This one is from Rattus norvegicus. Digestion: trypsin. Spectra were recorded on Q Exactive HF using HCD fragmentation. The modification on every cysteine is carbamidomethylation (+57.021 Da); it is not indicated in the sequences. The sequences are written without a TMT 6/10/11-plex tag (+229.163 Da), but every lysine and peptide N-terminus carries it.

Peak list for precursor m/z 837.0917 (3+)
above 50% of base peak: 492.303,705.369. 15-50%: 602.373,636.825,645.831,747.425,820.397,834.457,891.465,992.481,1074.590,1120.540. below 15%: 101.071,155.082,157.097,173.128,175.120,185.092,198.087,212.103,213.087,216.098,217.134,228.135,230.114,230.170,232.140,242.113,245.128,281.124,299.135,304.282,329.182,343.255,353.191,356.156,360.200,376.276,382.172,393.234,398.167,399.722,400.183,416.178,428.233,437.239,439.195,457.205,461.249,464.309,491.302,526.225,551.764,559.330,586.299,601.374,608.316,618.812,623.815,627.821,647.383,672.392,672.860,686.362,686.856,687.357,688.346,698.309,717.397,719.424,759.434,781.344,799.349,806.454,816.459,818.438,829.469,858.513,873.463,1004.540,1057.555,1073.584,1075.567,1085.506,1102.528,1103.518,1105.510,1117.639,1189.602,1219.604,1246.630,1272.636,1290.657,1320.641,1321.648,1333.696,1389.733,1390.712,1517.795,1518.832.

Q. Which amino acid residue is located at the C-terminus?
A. R = arginine.

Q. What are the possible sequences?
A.
- YVPGTSGPSNTVQTADPFTGAGR, 0.99

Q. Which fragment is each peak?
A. 175.12: y1, 232.14: y2, 360.20: y4, 461.25: y5, 608.32: y6, 705.37: y7, 353.19: y7^2, 820.40: y8, 992.48: y10, 1120.54: y11, 1219.60: y12, 1320.64: y13, 393.23: b1, 492.30: b2, 747.43: b5, 834.46: b6, 1075.57: b9, 1189.60: b10, 1290.66: b11, 1389.73: b12, 1517.80: b13, 687.36: y7-18, 688.35: y7-17, 1102.53: y11-18, 1103.52: y11-17, 551.76: y11-18^2, 873.46: b7-18, 1057.56: b9-18, 1272.64: b11-18, 464.31: a2, 155.08: int. PG, 157.10: int. PS-28, 185.09: int. PS, 198.09: int. NT-18, 212.10: int. QT-18, 213.09: int. DP, 216.10: int. NT, 217.13: int. PF-28, 228.14: int. VQ, 230.11: int. QT, 242.11: int. SGP, 245.13: int. PF, 281.12: int. PSN-18, 299.14: int. PSN, 329.18: int. TVQ, 356.16: int. GPSN, 400.18: int. PSNT, 416.18: int. QTAD, 101.07: immonium Q, 230.17: cleaved tag, 1321.65: y13 isotope